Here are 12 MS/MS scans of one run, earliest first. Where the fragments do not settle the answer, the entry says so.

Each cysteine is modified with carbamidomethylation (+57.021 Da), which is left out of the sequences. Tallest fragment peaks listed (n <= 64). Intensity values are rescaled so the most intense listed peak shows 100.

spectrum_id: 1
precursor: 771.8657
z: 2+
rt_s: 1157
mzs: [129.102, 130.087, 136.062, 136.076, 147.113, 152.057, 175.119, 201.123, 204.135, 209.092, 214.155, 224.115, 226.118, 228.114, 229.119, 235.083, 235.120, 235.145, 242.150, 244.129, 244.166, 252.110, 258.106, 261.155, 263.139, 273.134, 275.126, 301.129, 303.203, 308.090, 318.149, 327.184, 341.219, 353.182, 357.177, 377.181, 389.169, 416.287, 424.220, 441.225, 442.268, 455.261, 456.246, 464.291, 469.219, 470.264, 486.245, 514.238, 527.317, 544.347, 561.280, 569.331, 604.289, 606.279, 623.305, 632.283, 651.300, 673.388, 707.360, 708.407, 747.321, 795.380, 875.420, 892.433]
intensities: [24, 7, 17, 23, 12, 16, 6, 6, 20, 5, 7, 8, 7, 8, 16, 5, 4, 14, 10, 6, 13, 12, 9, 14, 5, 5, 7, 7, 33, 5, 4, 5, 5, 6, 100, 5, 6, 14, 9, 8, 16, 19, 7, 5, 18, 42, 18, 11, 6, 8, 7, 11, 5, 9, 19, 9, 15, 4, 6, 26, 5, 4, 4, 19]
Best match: YVNHHPSFHYNK 0.99
Error: +0.3 ppm
Bonds covered: 9 of 11
Protein: Glycosyltransferase (PMI3173, B4F129)
What each peak is: 147.113 y1; 261.155 y2; 424.220 y3; 561.280 y4; 795.380 y6; 892.433 y7; 263.139 b2; 377.181 b3; 514.238 b4; 651.300 b5; 129.102 y1-H2O; 130.087 y1-NH3; 244.129 y2-NH3; 632.283 y10-NH3(2+); 235.145 a2; 486.245 a4; 623.305 a5; 389.169 int. NHH; 469.219 int. HPSF; 136.076 Imm-Y

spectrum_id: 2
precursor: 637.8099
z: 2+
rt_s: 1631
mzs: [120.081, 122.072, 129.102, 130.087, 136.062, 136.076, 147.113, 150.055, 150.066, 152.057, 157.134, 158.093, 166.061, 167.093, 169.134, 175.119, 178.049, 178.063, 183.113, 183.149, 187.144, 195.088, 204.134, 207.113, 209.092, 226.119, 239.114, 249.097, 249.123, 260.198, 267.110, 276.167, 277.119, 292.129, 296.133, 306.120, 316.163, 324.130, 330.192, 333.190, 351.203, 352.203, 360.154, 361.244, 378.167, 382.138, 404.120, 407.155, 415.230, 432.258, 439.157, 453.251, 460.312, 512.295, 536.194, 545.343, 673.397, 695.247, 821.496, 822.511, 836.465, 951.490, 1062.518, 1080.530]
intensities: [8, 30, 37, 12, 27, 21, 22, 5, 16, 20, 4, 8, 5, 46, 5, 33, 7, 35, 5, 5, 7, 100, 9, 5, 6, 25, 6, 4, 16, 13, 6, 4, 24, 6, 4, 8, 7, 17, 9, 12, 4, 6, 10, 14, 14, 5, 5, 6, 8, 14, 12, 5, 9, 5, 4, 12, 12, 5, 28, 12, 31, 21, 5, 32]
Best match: GHEDYQIVGTR 0.99
Error: +0.1 ppm
Bonds covered: 9 of 10
Protein: UDP-N-acetylmuramoyl-L-alanyl-D-glutamate--2,6-diaminopimelate ligase (murE, B4F116)
What each peak is: 175.119 y1; 276.167 y2; 333.190 y3; 432.258 y4; 545.343 y5; 673.397 y6; 836.465 y7; 951.490 y8; 1080.530 y9; 195.088 b2; 324.130 b3; 439.157 b4; 158.093 y1-NH3; 316.163 y3-NH3; 415.230 y4-NH3; 1062.518 y9-H2O; 306.120 b3-H2O; 167.093 a2; 296.133 a3; 239.114 int. HE-CO; 249.097 int. HE-H2O; 267.110 int. HE; 292.129 int. YQ; 382.138 int. HED; 407.155 int. DYQ; 136.076 Imm-Y

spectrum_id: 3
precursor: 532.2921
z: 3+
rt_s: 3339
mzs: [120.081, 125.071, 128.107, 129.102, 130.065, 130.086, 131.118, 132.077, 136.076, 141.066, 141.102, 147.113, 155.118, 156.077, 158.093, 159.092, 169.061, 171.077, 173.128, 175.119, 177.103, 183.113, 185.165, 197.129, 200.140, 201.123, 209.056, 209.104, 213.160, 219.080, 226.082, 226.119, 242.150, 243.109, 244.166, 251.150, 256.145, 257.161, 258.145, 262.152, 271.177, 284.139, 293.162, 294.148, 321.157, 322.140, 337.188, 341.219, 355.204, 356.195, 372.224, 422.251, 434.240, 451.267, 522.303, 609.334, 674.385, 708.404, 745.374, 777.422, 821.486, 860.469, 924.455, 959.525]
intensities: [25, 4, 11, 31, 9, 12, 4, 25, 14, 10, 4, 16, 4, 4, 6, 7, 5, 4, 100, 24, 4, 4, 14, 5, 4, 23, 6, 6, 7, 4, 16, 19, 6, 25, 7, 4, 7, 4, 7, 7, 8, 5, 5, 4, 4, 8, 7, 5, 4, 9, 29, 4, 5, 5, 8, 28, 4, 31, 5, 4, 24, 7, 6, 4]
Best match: TVVLQAHLDM[Oxidation]VPQK 0.60; else anything else 0.40
What each peak is: 147.113 y1; 372.224 y3; 201.123 b2; 129.102 y1-H2O; 130.086 y1-NH3; 257.161 y2-H2O; 258.145 y2-NH3; 355.204 y3-NH3; 183.113 b2-H2O; 959.525 b9-H2O; 173.128 a2; 341.219 int. VLQ

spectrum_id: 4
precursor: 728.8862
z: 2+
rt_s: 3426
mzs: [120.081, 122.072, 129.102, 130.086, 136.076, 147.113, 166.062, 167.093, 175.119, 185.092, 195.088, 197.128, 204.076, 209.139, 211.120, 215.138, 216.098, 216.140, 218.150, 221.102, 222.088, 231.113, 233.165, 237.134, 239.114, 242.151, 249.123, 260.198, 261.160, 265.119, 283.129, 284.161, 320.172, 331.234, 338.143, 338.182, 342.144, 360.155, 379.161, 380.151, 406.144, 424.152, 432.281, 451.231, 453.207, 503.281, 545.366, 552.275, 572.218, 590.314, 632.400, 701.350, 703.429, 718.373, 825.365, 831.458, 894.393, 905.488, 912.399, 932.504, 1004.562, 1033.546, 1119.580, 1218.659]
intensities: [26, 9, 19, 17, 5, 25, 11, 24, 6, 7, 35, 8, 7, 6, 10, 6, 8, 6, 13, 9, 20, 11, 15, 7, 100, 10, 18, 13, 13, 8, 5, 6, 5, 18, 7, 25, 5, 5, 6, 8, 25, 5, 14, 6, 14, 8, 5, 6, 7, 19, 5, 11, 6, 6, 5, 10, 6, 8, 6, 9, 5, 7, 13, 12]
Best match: THVDVSDASLTALK 0.99
Error: +0.6 ppm
Bonds covered: 11 of 13
Protein: Cytosine deaminase (codA, B4EX92)
What each peak is: 147.113 y1; 260.198 y2; 331.234 y3; 432.281 y4; 545.366 y5; 632.400 y6; 703.429 y7; 905.488 y9; 1004.562 y10; 1119.580 y11; 1218.659 y12; 239.114 b2; 338.182 b3; 453.207 b4; 552.275 b5; 825.365 b8; 912.399 b9; 129.102 y1-H2O; 130.086 y1-NH3; 221.102 b2-H2O; 320.172 b3-H2O; 894.393 b9-H2O; 211.120 a2; 197.128 int. LT-H2O; 209.139 int. HV-CO; 215.138 int. LT; 237.134 int. HV; 451.231 int. HVDV
Apparently also in the isolation window: EFM[Oxidation]TTLQSGDLAK [z=2] - 218.150 y2; 424.152 b3; 503.281 y5; 590.314 y6; 718.373 y7; 831.458 y8; 932.504 y9; 1033.546 y10

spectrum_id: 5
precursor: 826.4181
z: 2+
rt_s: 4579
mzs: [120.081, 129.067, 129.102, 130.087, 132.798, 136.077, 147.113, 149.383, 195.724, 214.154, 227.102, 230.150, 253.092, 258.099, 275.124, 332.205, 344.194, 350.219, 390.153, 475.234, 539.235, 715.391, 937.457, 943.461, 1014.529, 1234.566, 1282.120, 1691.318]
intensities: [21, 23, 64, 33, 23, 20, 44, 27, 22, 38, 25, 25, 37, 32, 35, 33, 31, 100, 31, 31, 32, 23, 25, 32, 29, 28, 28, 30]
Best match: LVHHDIIDAVM[Oxidation]NMK 0.70; else LVHHDIIDAVMNM[Oxidation]K 0.20
Positional isomers that this scan does not fully resolve.
Protein: ATP-dependent 6-phosphofructokinase (pfkA, B4F159)
What each peak is for the leading candidate: 147.113 y1; 539.235 y4; 937.457 y8; 350.219 b3; 715.391 b6; 1014.529 b9; 129.102 y1-H2O; 130.087 y1-NH3; 475.234 y4-CH4SO; 332.205 b3-H2O; 390.153 int. HHD

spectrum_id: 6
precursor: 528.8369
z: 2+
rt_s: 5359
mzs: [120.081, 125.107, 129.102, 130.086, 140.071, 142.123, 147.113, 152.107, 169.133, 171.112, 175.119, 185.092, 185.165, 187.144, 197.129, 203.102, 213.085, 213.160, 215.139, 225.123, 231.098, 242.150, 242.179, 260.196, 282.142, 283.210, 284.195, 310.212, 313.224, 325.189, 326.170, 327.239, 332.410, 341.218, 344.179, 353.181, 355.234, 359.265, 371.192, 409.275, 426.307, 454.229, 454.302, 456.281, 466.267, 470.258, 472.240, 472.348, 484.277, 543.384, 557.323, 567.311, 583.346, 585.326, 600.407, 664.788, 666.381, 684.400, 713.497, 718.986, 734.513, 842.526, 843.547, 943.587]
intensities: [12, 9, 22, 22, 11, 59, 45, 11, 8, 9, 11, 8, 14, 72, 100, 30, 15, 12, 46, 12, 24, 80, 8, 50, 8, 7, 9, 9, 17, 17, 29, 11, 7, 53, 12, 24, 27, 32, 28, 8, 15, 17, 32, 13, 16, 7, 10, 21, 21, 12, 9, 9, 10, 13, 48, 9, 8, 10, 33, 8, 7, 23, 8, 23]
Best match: ITELGALVIK 0.99
Error: +0.2 ppm
Bonds covered: 9 of 9
Protein: Acetate operon repressor (iclR, B4EYS3)
What each peak is: 147.113 y1; 260.196 y2; 359.265 y3; 472.348 y4; 543.384 y5; 600.407 y6; 713.497 y7; 842.526 y8; 943.587 y9; 215.139 b2; 344.179 b3; 585.326 b6; 129.102 y1-H2O; 130.086 y1-NH3; 197.129 b2-H2O; 326.170 b3-H2O; 567.311 b6-H2O; 187.144 a2; 171.112 int. LG; 185.165 int. LV-CO; 203.102 int. TE-CO; 213.085 int. TE-H2O; 213.160 int. LV; 231.098 int. TE; 242.150 int. LGA; 284.195 int. ALV; 341.218 int. GALV; 355.234 int. LGAL; 371.192 int. ELGA

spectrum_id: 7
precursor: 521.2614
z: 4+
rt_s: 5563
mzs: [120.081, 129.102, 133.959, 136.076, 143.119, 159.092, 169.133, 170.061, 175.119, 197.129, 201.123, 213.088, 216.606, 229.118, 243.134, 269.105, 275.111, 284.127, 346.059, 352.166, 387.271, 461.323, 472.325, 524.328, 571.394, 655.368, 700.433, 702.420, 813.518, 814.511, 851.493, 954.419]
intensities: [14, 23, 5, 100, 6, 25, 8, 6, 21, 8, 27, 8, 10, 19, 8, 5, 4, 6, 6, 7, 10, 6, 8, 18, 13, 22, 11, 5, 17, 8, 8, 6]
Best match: GGYPGWKPDADSPVMHLVR 0.90
Error: +0.6 ppm
Bonds covered: 5 of 18
Protein: Cytosol non-specific dipeptidase (pepD, B4EUU6)
What each peak is: 175.119 y1; 387.271 y3; 524.328 y4; 655.368 y5; 851.493 y7; 169.133 int. PV-CO; 197.129 int. PV; 213.088 int. PD; 269.105 int. MH; 136.076 Imm-Y; 159.092 Imm-W

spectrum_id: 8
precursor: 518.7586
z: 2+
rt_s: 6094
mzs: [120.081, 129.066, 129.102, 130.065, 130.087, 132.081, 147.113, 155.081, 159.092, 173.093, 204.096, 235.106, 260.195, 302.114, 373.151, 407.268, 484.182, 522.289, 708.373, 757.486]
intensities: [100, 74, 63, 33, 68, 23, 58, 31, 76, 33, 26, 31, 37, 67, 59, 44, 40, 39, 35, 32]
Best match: GAEAWDFLK 0.99
Error: +0.1 ppm
Bonds covered: 6 of 8
Protein: Type IV secretion system protein (pilX11, B1VJ56)
What each peak is: 147.113 y1; 260.195 y2; 407.268 y3; 522.289 y4; 708.373 y5; 129.066 b2; 129.102 y1-H2O; 130.087 y1-NH3; 302.114 int. WD; 373.151 int. AWD; 120.081 Imm-F; 159.092 Imm-W

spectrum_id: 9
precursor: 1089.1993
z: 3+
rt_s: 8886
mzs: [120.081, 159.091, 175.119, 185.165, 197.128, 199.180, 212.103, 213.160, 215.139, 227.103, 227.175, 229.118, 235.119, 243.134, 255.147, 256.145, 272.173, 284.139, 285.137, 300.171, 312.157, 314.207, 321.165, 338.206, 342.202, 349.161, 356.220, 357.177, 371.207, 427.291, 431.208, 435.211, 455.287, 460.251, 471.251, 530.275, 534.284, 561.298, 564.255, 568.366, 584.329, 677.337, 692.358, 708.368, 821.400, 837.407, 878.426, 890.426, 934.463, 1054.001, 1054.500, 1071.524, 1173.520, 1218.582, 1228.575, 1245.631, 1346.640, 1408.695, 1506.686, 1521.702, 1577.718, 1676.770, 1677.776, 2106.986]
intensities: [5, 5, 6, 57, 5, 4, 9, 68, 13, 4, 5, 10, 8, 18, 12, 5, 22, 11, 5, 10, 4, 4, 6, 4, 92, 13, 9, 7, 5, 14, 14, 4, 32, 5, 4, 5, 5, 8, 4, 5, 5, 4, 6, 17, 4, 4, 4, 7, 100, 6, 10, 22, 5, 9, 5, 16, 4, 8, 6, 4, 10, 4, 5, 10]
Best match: LVEIIENPNHPWFVACQFHPEFTSTPR 0.99
Error: -1.7 ppm
Bonds covered: 18 of 26
Protein: CTP synthase (pyrG, B4EUF6)
What each peak is: 175.119 y1; 272.173 y2; 460.251 y4; 561.298 y5; 708.368 y6; 837.407 y7; 934.463 y8; 1071.524 y9; 1218.582 y10; 1346.640 y11; 1506.686 y12; 1577.718 y13; 1676.770 y14; 2106.986 y17; 1054.001 y17(2+); 213.160 b2; 342.202 b3; 455.287 b4; 568.366 b5; 255.147 y2-NH3; 1054.500 y9-NH3; 185.165 a2; 314.207 a3; 427.291 a4; 199.180 int. II-CO; 212.103 int. NP; 215.139 int. EI-CO; 227.103 int. PE; 227.175 int. II; 229.118 int. VE; 235.119 int. HP; 243.134 int. EI; 256.145 int. PW-CO; 284.139 int. PW; 285.137 int. FH; 338.206 int. EII-H2O; 349.161 int. PNH; 356.220 int. EII; 357.177 int. IEN; 431.208 int. PWF; 530.275 int. PWFV; 120.081 Imm-F; 159.091 Imm-W; 1677.776 y14+i
Apparently also in the isolation window: WLAQGTIYPDVIESAASATGK [z=2] - 300.171 b2; 371.207 b3; 534.284 y6; 692.358 y8; 821.400 y9; 1245.631 y13; 1408.695 y14

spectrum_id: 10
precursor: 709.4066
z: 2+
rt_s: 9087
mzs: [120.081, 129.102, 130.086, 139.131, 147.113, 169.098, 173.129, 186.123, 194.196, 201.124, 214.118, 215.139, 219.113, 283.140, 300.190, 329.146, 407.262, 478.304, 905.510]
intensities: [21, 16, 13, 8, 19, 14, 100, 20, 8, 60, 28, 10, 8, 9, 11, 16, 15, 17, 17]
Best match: SLVNVNDVVAFIK 0.99
Error: +0.7 ppm
Bonds covered: 6 of 12
Protein: Proline--tRNA ligase (proS, B4F249)
What each peak is: 147.113 y1; 407.262 y3; 478.304 y4; 905.510 y8; 201.124 b2; 300.190 b3; 129.102 y1-H2O; 130.086 y1-NH3; 173.129 a2; 186.123 int. VN-CO; 214.118 int. VN; 219.113 int. AF; 329.146 int. VND; 120.081 Imm-F

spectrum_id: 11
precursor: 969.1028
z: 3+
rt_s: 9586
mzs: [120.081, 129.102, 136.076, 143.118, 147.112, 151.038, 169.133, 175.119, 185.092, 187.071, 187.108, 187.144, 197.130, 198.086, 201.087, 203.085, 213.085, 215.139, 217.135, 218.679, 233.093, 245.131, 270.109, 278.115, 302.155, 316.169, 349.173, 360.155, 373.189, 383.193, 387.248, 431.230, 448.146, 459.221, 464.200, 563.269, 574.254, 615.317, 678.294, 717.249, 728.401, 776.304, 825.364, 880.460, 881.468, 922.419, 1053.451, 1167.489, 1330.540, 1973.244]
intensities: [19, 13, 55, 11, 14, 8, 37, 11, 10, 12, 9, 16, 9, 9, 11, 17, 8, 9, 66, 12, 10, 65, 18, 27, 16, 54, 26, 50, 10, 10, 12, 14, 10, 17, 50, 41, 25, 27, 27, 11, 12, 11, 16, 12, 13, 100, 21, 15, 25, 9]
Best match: IMAVAELSCAEGETIYNMPFDVDSDK 0.99
Error: -0.1 ppm
Bonds covered: 14 of 25
Protein: Glycerol dehydrogenase (gldA, B4EWZ4)
What each peak is: 147.112 y1; 349.173 y3; 464.200 y4; 563.269 y5; 678.294 y6; 825.364 y7; 922.419 y8; 1053.451 y9; 1167.489 y10; 1330.540 y11; 245.131 b2; 316.169 b3; 615.317 b6; 728.401 b7; 129.102 y1-H2O; 217.135 a2; 187.071 int. EG; 187.144 int. TI-CO; 197.130 int. TI-H2O; 201.087 int. AE; 203.085 int. MA; 215.139 int. TI; 278.115 int. YN; 302.155 int. MAV; 360.155 int. PFD; 373.189 int. MAVA; 459.221 int. PFDV; 574.254 int. PFDVD; 120.081 Imm-F; 136.076 Imm-Y

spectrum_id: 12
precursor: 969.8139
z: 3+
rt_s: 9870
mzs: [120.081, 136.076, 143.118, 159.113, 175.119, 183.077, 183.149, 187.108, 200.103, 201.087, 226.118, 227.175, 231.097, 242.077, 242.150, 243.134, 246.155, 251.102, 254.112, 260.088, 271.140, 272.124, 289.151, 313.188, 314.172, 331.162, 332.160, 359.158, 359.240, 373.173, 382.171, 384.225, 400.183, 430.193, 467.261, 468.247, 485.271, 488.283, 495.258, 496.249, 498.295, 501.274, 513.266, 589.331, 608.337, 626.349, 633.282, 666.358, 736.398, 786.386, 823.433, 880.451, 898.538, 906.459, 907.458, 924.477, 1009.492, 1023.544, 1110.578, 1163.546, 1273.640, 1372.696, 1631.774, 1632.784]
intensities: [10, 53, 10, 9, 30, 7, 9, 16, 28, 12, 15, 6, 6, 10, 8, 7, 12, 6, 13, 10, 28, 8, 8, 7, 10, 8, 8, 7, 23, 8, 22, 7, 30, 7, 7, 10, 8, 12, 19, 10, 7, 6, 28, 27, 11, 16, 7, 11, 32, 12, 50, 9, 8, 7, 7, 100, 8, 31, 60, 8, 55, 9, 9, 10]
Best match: EAAQILSTEYGIGSDVYSVTSFTELAR 0.99
Error: +0.5 ppm
Bonds covered: 19 of 26
Protein: Pyruvate dehydrogenase E1 component (aceE, B4F0Y8)
What each peak is: 175.119 y1; 246.155 y2; 359.240 y3; 488.283 y4; 589.331 y5; 736.398 y6; 823.433 y7; 924.477 y8; 1023.544 y9; 1110.578 y10; 1273.640 y11; 1372.696 y12; 1631.774 y15; 201.087 b2; 272.124 b3; 400.183 b4; 513.266 b5; 626.349 b6; 1163.546 b11; 906.459 y8-H2O; 907.458 y8-NH3; 183.077 b2-H2O; 254.112 b3-H2O; 382.171 b4-H2O; 495.258 b5-H2O; 608.337 b6-H2O; 485.271 a5; 159.113 int. SV-CO; 187.108 int. SV; 200.103 int. AQ; 227.175 int. IL; 231.097 int. TE; 242.077 int. GSD-H2O; 242.150 int. QI; 243.134 int. EL; 251.102 int. YS; 260.088 int. GSD; 271.140 int. AAQ; 313.188 int. AQI; 314.172 int. ELA; 359.158 int. GSDV; 373.173 int. IGSD; 384.225 int. AAQI; 120.081 Imm-F; 136.076 Imm-Y; 1632.784 y15+i

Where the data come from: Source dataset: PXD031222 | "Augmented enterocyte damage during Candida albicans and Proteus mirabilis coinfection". Species listed for the study: Candida albicans and Proteus mirabilis HI4320. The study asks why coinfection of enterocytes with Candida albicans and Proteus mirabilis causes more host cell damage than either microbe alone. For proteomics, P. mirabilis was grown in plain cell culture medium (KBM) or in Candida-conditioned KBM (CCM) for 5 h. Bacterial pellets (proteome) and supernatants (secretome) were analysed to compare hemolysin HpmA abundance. Pellets were bead-beaten in SDS lysis buffer; supernatants were concentrated on C4 SPE. Proteins were reduced, alkylated, acetone-precipitated and digested with trypsin/LysC. Nano-LC on a 50 cm C18 column, positive ESI, Q Exactive HF data-dependent Top15 HCD, label-free. The sample was digested using trypsin. The experiment used Q Exactive HF as its mass spectrometer.